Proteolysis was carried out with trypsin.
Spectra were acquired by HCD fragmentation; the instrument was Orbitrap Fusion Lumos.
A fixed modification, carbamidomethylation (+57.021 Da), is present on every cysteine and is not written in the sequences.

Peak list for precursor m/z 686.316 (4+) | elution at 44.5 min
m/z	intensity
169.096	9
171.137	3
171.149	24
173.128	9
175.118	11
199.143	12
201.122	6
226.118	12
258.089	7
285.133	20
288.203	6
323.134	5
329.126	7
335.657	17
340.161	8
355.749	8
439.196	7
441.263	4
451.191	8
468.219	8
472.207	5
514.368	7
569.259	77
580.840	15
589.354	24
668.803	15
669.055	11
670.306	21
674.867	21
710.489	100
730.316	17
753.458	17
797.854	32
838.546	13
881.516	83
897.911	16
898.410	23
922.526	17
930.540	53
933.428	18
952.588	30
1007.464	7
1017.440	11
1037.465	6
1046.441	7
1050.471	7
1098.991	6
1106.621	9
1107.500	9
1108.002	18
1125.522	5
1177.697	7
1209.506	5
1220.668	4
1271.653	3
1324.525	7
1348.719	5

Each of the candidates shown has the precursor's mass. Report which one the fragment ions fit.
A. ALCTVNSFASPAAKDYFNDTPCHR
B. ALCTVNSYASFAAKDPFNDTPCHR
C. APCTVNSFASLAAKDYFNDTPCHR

The answer is C. Matched b and y ions per candidate: 10 for A, 7 for B and 17 for C.

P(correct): 0.99
What each peak is:
* 569.259 = y4
* 797.854 = y13(2+)
* 898.410 = y15(2+) M+1
* 670.306 = y5
* 285.133 = y4(2+)
* 1108.002 = y19(2+) M+1
* 933.428 = y16(2+)
* 730.316 = b7
* 335.657 = y5(2+)
* 897.911 = y15(2+)
* 1017.440 = b10-H2O
* 175.118 = y1
* 169.096 = b2
* 1107.500 = y19(2+)
* 1324.525 = y10
* 1046.441 = y8
* 329.126 = b3
* 1050.471 = y18(2+)
* 1098.991 = y19-NH3(2+)
* 472.207 = y3
* 1209.506 = y9
Likely interfering peptide: VVGIRVEQPQNQPVLLLR, 3+, precursor 686.75. Ions: b2 199.143, y2 288.203, y4 514.368, y6 710.489, b7 753.458, y7 838.546, b8 881.516, y8 952.588, b10 1106.621, y10 1177.697, b11 1220.668, b12 1348.719